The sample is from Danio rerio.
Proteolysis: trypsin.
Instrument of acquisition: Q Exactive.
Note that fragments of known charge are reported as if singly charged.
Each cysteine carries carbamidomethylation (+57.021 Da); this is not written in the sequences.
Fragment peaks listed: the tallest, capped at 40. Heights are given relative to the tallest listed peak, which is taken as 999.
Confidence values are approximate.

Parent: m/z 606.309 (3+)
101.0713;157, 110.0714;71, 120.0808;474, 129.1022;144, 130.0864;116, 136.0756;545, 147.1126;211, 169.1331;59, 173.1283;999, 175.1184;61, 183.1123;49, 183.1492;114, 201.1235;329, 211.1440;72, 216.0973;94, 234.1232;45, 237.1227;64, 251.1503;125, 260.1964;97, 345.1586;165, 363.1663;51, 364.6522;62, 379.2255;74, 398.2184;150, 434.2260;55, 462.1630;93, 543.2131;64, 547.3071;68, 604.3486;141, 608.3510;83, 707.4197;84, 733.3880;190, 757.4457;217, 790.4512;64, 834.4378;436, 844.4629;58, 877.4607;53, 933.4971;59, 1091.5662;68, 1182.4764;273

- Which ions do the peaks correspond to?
  147.1126 -> y1 +K; 260.1964 -> y2 +I; 604.3486 -> y5 +CAI; 733.3880 -> y6 +E; 834.4378 -> y7 +T; 933.4971 -> y8 +V; 1091.5662 -> y10 +GT; 201.1235 -> b2 +SL; 129.1022 -> y1-H2O; 130.0864 -> y1-NH3; 183.1123 -> b2-H2O; 173.1283 -> a2; 216.0973 -> SQ internal; 345.1586 -> CAI internal; 363.1663 -> FSQ internal; 462.1630 -> TECA internal; 101.0713 -> Q immonium; 120.0808 -> F immonium; 136.0756 -> Y immonium

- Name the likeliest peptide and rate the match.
  SLFSQYGTVTECAIIK
Conf.: near certain

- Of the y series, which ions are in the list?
  y1, y2, y5, y6, y7, y8 and y10.

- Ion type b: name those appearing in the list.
  b2.